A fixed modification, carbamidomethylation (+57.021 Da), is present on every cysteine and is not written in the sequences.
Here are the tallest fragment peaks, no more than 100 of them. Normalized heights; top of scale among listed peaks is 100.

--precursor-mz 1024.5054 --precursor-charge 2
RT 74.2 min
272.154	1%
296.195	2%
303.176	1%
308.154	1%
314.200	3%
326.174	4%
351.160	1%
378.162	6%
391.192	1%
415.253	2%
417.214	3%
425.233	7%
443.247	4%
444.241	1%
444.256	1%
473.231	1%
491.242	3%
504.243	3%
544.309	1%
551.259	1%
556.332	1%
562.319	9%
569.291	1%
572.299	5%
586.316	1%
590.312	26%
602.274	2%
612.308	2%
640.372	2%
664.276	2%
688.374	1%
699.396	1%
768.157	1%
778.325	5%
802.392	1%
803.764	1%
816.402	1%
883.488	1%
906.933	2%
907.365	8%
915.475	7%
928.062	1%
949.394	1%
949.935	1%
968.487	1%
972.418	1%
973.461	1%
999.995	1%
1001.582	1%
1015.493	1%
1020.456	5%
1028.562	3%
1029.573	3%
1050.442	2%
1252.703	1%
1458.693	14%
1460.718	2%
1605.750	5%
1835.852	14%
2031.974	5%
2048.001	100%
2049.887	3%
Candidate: no confident match

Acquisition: Protease used: trypsin.